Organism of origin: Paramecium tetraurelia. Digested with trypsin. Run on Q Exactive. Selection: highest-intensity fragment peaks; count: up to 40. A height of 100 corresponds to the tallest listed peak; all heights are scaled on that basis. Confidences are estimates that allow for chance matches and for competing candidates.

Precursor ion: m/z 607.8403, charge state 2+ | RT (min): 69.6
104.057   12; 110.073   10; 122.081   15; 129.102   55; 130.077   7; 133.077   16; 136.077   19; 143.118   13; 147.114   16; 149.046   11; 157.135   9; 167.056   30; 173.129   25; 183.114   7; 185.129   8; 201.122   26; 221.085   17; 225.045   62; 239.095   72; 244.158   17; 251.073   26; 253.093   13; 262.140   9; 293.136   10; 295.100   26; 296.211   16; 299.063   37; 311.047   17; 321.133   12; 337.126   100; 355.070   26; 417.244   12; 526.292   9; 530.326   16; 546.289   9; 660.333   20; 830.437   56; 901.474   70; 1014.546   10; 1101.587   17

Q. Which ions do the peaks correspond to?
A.
y1 147.114
y4 417.244
y5 546.289
y6 660.333
y8 830.437
y9 901.474
y10 1014.546
y11 1101.587
b2 201.122
y1-H2O 129.102
b2-H2O 183.114
a2 173.129

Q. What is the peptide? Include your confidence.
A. {"ISIAGLNEGNVK": "secure"}

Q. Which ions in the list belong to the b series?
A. b2.

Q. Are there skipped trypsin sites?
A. No missed cleavages.